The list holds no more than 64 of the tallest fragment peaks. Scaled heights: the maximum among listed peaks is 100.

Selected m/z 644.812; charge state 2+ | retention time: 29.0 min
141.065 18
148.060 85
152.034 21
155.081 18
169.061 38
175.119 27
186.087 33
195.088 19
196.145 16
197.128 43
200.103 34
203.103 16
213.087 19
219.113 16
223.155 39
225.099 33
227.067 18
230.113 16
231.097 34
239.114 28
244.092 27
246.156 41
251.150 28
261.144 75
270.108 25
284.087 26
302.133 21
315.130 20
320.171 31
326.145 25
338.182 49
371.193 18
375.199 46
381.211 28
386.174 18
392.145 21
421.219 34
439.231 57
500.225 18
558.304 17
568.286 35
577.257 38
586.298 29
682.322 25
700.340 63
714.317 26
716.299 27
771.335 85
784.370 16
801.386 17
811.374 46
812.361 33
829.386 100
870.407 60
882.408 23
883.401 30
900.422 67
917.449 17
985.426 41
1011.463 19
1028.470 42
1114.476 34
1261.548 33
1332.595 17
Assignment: LSHTFNEAQIE (prob. 99%)
PTMs: none
Explained intensity: 51%
Bond coverage: 8 of 10
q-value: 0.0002
Source protein: Aconitate hydratase, mitochondrial (MMYC01_203991, A0A175W3J0)
Location: 759-769
Specificity: one end was not made by the enzyme
Order not shown by the fragments: L1-H3
Fragment ions:
y1 148.060
int. AQ 200.103
int. SH 225.099
int. HT 239.114
int. NE 244.092
y2 261.144
int. NEA 315.130
b3-H2O 320.171
int. SHT 326.145
b3 338.182
y3-H2O 371.193
b4-H2O 421.219
b4 439.231
int. HTFN 500.225
a5 558.304
b5-H2O 568.286
b5 586.298
b6-H2O 682.322
b6 700.340
a7 801.386
b7-H2O 811.374
b7-NH3 812.361
b7 829.386
b8-H2O 882.408
b8-NH3 883.401
b8 900.422
b9-NH3 1011.463
b9 1028.470

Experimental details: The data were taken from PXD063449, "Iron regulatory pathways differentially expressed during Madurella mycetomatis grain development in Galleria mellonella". Sampled organism(s): Madurella mycetomatis. Conditions of this sample: strain: MM55; material: mycelia; treatment: iron limitation; time: 7 days; medium: iron-deplete yeast nitrogen base with glucose and glutamine, pH 6.5; extract: SDS lysate, FASP tryptic digest. The proteins were cleaved with trypsin. Spectra were recorded on Q Exactive using HCD fragmentation.